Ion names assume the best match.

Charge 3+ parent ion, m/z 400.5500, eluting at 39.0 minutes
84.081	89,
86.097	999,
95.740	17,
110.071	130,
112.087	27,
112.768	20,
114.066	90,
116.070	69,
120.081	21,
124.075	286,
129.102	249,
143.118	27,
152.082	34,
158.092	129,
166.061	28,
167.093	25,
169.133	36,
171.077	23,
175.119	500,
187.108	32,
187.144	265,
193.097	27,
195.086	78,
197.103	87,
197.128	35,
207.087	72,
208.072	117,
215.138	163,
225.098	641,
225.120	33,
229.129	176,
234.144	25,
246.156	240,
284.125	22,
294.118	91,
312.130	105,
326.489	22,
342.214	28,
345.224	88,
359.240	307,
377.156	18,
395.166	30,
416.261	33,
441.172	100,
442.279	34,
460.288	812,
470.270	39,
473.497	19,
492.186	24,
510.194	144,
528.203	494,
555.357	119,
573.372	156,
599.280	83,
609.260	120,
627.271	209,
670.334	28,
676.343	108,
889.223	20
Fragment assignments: y1 +R 175.119, y2 +A 246.156, y3 +L 359.240, y4 +T 460.288, y5 +I 573.372, b2 +SH 225.098, b3 +S 312.130, b5 +TD 528.203, b6 +V 627.271, y1-NH3 158.092, y2-NH3 229.129, y3-NH3 342.214, y4-H2O 442.279, y5-H2O 555.357, b2-H2O 207.087, b3-H2O 294.118, b4-H2O 395.166, b5-H2O 510.194, b6-H2O 609.260, a2 197.103, a6 599.280, internal IT-CO 187.144, internal IT-H2O 197.128, internal IT 215.138, internal HSTD 441.172, immonium L/I 86.097, immonium H 110.071, immonium R-NH3 112.087
Hits: {"SHSTDVITLAR": "likely"}

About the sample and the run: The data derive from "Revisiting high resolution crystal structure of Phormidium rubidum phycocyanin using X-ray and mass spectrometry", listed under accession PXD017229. Taxonomy: Phormidium rubidum A09DM. Purified phycocyanin from the cyanobacterium Phormidium rubidum was analysed by bottom-up proteomics to determine its protein sequence and support a high-resolution X-ray crystal structure. A single run of the digested purified protein is deposited. Sample conditions: strain: A09DM; material: purified phycocyanin; extract: Trypsin/Lys-C digest. Peptides were produced with trypsin as the protease. The experiment used Q Exactive as its mass spectrometer.